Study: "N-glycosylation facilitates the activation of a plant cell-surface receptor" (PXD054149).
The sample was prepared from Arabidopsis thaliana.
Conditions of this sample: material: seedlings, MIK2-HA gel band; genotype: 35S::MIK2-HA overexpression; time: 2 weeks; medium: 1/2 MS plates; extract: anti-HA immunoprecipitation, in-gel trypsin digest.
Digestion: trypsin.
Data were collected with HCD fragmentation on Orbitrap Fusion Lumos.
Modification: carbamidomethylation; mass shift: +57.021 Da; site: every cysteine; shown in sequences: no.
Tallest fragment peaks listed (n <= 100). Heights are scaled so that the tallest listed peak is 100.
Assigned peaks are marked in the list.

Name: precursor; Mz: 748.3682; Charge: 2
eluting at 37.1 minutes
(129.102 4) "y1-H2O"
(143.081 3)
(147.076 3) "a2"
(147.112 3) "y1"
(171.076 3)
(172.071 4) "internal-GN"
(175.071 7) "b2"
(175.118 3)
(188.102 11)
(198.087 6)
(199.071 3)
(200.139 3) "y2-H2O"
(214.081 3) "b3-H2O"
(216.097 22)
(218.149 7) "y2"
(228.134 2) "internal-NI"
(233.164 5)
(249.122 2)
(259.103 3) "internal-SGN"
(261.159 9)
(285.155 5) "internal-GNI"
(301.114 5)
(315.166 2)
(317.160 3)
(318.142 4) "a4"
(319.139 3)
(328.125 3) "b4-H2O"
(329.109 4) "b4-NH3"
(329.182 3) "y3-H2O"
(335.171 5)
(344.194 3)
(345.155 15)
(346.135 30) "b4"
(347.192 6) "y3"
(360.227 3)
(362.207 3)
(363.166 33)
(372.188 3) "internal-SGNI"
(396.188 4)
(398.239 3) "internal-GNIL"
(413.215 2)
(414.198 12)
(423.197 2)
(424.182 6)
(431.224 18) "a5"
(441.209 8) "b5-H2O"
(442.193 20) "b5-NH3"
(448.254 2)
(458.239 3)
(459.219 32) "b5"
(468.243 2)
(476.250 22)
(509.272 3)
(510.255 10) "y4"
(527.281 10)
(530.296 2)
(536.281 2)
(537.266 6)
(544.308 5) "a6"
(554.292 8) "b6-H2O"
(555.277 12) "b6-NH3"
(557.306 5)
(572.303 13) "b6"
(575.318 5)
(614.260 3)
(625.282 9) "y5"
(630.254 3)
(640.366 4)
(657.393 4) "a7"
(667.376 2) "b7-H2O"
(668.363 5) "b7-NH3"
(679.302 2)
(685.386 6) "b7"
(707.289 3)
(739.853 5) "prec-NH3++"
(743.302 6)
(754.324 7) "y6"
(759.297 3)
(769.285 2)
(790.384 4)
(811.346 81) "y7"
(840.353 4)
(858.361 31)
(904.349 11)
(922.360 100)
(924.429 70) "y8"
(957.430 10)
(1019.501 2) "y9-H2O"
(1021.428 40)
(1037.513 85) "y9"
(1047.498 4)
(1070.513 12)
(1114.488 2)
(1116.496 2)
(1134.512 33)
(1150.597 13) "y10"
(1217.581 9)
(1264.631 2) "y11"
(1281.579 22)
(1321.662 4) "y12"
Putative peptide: SSGNILLGEDYEAK
ID confidence: very strong
Modifications: none
Molecular formula: C64H102N16O25
Observed mass: 1494.722 Da
Order not fixed by the main ion series: none